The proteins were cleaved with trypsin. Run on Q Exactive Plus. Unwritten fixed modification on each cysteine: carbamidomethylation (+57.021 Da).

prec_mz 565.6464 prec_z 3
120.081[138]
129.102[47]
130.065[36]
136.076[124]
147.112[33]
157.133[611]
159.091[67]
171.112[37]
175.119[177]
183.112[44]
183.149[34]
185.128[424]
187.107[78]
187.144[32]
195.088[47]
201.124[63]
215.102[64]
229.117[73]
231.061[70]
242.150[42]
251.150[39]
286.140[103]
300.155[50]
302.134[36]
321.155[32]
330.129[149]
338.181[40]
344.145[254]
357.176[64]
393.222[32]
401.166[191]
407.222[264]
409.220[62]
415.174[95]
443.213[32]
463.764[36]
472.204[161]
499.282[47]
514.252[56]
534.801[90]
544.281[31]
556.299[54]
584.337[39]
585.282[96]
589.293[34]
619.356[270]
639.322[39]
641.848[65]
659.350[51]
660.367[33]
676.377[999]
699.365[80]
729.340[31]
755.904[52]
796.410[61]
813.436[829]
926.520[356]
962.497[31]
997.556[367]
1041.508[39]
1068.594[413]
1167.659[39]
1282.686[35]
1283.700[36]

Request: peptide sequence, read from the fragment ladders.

The precursor sits at m/z 565.6464 with charge 3+, so the neutral mass is 1693.917 Da.

y ions: C-terminus first, starting mass water plus a proton (19.018):
y1 175.119: +156.101 = R
y2 338.181: +163.062 = Y
y3 409.220: +71.039 = A
y5 619.356: +210.136 = possibly L/I + P
y6 676.377: +57.021 = G
y7 813.436: +137.059 = H
y8 926.520: +113.084 = L/I
y9 997.556: +71.036 = A
y10 1068.594: +71.038 = A
y11 1167.659: +99.065 = V
y12 1282.686: +115.027 = D
Step from the last y ion to MH+: 412.24 = an unassigned stretch

So far the sequence reads [gap 412.24]DVAALHG[gap 210.136]AYR, with masses in place of the unread parts. L is written for L/I.

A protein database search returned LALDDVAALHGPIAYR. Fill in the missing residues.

LALD weighs 412.232, for the gap of 412.24.
PI weighs 210.137, for the gap of 210.136.
Whole peptide: calculated 1693.915 Da, measured 1693.917.

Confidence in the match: firm, 99%
Assignments: y6+ = 676.377; y7+ = 813.436; a2+ = 157.133; b2+ = 185.128; y10+ = 1068.594; y9+ = 997.556; y8+ = 926.520; y5+ = 619.356; y7++ = 407.222; int. LDD = 344.145; int. DDVA = 401.166; y1+ = 175.119; int. DDV = 330.129; imm(Y) = 136.076; int. DVA = 286.140; y10++ = 534.801; y13++ = 699.365; int. DV-CO = 187.107; int. LD = 229.117; int. DD = 231.061; y12++ = 641.848; int. DV = 215.102; int. DVAA = 357.176; int. LD-CO = 201.124; y3+ = 409.220; y7-NH3+ = 796.410; y14++ = 755.904; y6-NH3+ = 659.350; int. ALD = 300.155; int. HG = 195.088; y9++ = 499.282; int. VAA = 242.150; y2+ = 338.181; y11+ = 1167.659; y11++ = 584.337; int. LH = 251.150; int. VA = 171.112; y12+ 13C = 1283.700; y8++ = 463.764; y12+ = 1282.686; y2-NH3+ = 321.155; int. AALH = 393.222; int. LDDV = 443.213